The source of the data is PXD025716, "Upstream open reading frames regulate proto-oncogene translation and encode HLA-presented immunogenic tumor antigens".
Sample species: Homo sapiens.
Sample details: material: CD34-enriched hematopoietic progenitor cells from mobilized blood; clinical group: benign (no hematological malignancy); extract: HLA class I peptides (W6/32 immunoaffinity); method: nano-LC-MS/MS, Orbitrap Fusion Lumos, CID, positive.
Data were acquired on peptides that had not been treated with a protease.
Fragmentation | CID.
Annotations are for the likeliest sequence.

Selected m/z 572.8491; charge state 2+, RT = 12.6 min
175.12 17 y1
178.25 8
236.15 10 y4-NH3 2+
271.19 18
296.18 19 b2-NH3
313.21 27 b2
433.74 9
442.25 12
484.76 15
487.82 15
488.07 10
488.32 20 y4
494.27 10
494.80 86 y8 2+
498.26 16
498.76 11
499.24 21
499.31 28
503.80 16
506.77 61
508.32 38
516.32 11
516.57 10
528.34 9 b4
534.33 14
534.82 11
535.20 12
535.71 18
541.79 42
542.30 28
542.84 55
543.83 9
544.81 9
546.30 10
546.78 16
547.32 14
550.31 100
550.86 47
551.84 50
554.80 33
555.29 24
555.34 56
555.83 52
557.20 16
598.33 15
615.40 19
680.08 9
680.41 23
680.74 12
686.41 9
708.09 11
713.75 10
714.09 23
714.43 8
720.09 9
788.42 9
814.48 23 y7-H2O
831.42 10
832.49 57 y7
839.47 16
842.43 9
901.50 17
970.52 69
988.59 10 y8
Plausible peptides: {"RRSKEITVR": "almost certain, 99%"}
PTMs: none; Elemental formula: C47H89N19O14; Theoretical neutral mass: 1143.6836 Da; Error: +0.0 ppm; Bonds covered: 5 of 8; Protein: Probable ATP-dependent RNA helicase DDX5 (DDX5, P17844); Location: 77-85; Organism: Homo sapiens; Precursor neutral mass: 1143.684 Da